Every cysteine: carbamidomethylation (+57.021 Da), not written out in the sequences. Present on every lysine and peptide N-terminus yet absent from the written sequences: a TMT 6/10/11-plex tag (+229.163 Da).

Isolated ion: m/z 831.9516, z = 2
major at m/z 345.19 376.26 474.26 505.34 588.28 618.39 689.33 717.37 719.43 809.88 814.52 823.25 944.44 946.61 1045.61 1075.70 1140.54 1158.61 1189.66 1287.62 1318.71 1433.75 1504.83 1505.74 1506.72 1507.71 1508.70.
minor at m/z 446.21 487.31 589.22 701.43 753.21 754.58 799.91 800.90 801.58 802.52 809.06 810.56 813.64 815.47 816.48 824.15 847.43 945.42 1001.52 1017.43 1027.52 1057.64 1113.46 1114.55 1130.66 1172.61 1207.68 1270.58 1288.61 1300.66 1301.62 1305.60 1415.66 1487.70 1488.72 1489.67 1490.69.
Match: DENELNTIEK
Confidence: 0.99
Chemical formula: C65[13C]8H121N15[15N]2O26
Theoretical neutral mass: 1661.8878 Da
Mass error: +0.5 ppm
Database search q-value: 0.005
Protein: Sentrin-specific protease 7 (SENP7, Q9BQF6)
Protein's organism: Homo sapiens
Residues whose order the peaks leave open: L5-N6
Marked peaks:
- 376.26: y1
- 505.34: y2
- 618.39: y3
- 719.43: y4
- 946.61: y6
- 1075.70: y7
- 1189.66: y8
- 1318.71: y9
- 345.19: b1
- 474.26: b2
- 588.28: b3
- 717.37: b4
- 944.44: b6
- 1045.61: b7
- 1158.61: b8
- 1287.62: b9
- 487.31: y2-H2O
- 701.43: y4-H2O
- 816.48: y5-NH3
- 1057.64: y7-H2O
- 1172.61: y8-NH3
- 1300.66: y9-H2O
- 1027.52: b7-H2O
- 1140.54: b8-H2O
- 1270.58: b9-NH3
- 446.21: a2
- 689.33: a4
- 1017.43: a7
- 1130.66: a8
- 823.25: precursor-H2O(2+)
- 589.22: b3 M+1
- 945.42: b6 M+1
- 1288.61: b9 M+1

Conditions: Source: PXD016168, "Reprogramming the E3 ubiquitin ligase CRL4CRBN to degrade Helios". Sample source (organism): Homo sapiens. Protease: trypsin. The fragmentation method was CID, and the measurements were made on Orbitrap Fusion Lumos. Low-resolution MS/MS; allow 0.5 m/z on fragment masses.